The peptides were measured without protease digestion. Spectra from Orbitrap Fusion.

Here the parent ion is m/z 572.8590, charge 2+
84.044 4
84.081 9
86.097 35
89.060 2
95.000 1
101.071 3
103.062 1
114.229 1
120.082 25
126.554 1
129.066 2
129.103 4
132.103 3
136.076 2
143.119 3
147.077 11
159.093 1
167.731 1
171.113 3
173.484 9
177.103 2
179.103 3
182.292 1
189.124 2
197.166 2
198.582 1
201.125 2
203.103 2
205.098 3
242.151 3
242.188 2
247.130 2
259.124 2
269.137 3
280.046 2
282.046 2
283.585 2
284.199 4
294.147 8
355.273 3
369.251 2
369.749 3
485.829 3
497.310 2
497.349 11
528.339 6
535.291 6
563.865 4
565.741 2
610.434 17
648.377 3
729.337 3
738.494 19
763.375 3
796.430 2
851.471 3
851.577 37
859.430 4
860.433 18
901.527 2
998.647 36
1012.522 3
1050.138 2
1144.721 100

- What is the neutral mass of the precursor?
  Subtract 1.00728 from the m/z and multiply the result by 2: 1143.703 Da.

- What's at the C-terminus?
  Alanine (A)

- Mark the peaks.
  prec (1144.721), b8 (851.577), b9 (998.647), imm. L/I (86.097), imm. F (120.082), b7 (738.494), b6 (610.434), b5 (497.349), y2 (147.077), imm. K-NH3 (84.081), y3 (294.147), b10^2+ (528.339), y5 (535.291), imm. Q-NH3 (84.044), int IQ (242.151), y6 (648.377), int FG (205.098), b3 (355.273), b7^2+ (369.749), imm. Q (101.071), int FG-CO (177.103), b2 (242.188), int LLAA (369.251), y2-H2O (129.066)

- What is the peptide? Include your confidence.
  {"KLLAAIQLFGA": 0.99}